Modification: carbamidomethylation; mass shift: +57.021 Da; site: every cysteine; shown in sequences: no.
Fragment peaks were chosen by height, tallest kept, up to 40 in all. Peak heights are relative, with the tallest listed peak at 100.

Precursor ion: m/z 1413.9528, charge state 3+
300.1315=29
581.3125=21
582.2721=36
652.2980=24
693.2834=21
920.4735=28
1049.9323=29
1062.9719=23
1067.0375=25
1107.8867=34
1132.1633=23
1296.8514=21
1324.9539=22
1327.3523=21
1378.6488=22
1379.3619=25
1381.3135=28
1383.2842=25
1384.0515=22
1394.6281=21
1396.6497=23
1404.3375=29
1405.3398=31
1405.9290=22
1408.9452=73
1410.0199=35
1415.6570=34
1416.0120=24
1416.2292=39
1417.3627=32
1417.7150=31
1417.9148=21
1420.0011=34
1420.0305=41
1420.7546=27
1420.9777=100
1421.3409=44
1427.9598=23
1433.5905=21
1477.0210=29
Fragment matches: y6 at 652.2980, b6 at 693.2834
Rank 1: EGVMEFLLVNHPLDCPICDQGGECDLQDQSMAFGSDR
Certainty: 0.60

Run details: The specimen is from Adineta vaga. The sample: material: whole animal soluble protein extract. Cleaved with trypsin. The instrument used was timsTOF Pro.